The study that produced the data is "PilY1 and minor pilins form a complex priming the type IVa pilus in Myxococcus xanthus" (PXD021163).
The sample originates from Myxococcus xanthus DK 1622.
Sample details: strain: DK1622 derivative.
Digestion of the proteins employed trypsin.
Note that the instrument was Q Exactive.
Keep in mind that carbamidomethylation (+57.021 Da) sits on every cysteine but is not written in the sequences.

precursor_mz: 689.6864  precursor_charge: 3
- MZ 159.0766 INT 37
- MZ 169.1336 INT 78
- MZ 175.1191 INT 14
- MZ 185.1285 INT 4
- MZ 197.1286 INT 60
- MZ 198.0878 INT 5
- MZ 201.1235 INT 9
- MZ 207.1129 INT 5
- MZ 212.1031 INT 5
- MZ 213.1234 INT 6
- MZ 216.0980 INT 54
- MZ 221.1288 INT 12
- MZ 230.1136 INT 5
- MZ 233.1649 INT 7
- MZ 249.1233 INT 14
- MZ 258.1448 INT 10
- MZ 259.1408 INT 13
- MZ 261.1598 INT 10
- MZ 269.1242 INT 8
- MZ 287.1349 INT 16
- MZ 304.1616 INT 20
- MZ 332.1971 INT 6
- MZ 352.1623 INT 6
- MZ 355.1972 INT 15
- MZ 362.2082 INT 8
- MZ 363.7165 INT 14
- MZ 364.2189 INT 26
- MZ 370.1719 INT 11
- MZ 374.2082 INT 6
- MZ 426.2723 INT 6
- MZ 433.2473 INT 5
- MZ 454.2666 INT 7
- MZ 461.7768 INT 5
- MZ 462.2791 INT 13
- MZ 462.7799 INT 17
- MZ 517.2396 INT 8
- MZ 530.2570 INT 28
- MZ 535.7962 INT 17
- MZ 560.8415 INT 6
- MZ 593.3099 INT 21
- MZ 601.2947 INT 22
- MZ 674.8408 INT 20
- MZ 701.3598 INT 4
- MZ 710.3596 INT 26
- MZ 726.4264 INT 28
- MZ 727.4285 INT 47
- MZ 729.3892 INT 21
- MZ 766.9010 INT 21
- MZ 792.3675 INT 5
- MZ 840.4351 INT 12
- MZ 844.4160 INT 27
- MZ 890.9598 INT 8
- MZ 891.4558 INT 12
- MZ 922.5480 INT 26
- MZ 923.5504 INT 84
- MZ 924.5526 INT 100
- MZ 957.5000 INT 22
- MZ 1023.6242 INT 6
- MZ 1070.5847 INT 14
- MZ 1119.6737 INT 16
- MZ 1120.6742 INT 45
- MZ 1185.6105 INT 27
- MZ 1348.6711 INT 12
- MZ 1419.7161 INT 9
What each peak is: 175.1191 (y1); 304.1616 (y2); 530.2570 (y4); 601.2947 (y5); 729.3892 (y6); 844.4160 (y7); 957.5000 (y8); 1070.5847 (y9); 535.7962 (y9²⁺); 1185.6105 (y10); 593.3099 (y10²⁺); 1348.6711 (y11); 674.8408 (y11²⁺); 1419.7161 (y12); 710.3596 (y12²⁺); 766.9010 (y13²⁺); 840.4351 (y14²⁺); 890.9598 (y15²⁺); 159.0766 (b2); 216.0980 (b3); 287.1349 (b4); 198.0878 (b3-H2O); 269.1242 (b4-H2O); 370.1719 (b5-H2O); 517.2396 (b6-H2O); 701.3598 (b8-H2O); 259.1408 (a4); 212.1031 (internal-GAT-H2O); 230.1136 (internal-GAT); 332.1971 (internal-FLA); 362.2082 (internal-TFL); 433.2473 (internal-ATFL); 891.4558 (y15²⁺ isotope)
Sequence: TGGATFLAYDLIDKAPEER
Chance of being right: 99%
Calculated mass: 2066.0320 Da
Measured neutral mass: 2066.037 Da
Order not shown by the fragments: T1-G2, P16-E17
Apparently also in the isolation window: TGVPVPVPALGVNR, 2+, precursor 688.41. Ions: 258.1448 (b3); 355.1972 (b4); 454.2666 (b5); 726.4264 (y7); 922.5480 (y9)